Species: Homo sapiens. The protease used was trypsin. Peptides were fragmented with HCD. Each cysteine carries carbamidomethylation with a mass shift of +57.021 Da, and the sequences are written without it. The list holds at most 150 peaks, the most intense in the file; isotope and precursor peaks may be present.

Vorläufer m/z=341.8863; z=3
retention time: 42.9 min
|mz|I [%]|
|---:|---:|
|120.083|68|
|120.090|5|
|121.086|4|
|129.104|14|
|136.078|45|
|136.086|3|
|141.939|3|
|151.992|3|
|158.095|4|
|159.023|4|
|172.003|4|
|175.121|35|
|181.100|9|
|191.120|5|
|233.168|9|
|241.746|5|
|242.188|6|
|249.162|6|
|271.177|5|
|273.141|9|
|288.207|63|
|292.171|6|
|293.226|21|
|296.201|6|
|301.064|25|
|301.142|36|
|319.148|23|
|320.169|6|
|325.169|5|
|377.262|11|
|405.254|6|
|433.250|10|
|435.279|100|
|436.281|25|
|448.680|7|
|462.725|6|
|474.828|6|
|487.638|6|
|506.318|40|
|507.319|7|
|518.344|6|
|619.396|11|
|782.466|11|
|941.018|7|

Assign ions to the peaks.
175.121 -> y1; 288.207 -> y2; 435.279 -> y3; 506.318 -> y4; 619.396 -> y5; 782.466 -> y6; 242.188 -> b2; 405.254 -> b3; 518.344 -> b4; 158.095 -> y1-NH3; 271.177 -> y2-NH3; 377.262 -> a3; 292.171 -> int KY; 120.083 -> immonium F; 136.078 -> immonium Y; 121.086 -> immonium F iso1; 436.281 -> y3 iso1; 507.319 -> y4 iso1

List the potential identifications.
LKYLAFLR (confidence 99%)

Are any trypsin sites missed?
1: after K2.

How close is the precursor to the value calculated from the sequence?
The deviation from the calculated m/z of 341.8832 is +9.1 ppm.